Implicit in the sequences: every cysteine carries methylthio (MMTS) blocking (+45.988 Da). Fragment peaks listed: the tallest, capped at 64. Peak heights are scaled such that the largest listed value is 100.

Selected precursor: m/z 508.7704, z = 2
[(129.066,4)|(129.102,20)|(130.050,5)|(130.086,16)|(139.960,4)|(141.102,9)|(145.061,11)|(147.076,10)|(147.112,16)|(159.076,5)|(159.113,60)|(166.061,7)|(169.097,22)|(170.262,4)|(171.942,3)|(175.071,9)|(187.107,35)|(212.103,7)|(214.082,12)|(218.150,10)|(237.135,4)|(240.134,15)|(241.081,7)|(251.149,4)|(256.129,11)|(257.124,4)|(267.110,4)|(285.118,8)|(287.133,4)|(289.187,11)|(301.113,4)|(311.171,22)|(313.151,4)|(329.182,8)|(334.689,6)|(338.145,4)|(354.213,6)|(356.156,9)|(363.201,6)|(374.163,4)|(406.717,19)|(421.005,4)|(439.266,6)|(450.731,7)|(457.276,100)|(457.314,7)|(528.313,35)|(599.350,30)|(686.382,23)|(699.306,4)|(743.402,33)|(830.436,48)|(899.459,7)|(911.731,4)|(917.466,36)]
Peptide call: VSSGSAAPAAAK
Posterior probability: 99%
Monoisotopic mass: 1015.5298 Da
Mass error: -3.5 ppm
Share of listed intensity explained: 80%
Order not fixed by the main ion series: P8-A9
Peak labels:
457.276 → y5
159.113 → a2
830.436 → y10
917.466 → y11
528.313 → y6
187.107 → b2
743.402 → y9
599.350 → y7
686.382 → y8
311.171 → int AAPA
169.097 → b2-H2O
129.102 → y1-H2O
406.717 → y10-H2O(2+)
147.112 → y1
130.086 → y1-NH3
240.134 → int AAP
256.129 → b3-H2O
289.187 → y3
145.061 → int SG
218.150 → y2
147.076 → int SS-CO
175.071 → int SS
899.459 → y11-H2O
334.689 → y8-H2O(2+)
363.201 → y9-H2O(2+)
159.076 → int SA
313.151 → b4-H2O
287.133 → int GSAA

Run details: The origin of the sample is Marchantia polymorpha. The sample was digested using trypsin. The spectra come from Orbitrap Exploris 480, and fragmentation was by HCD.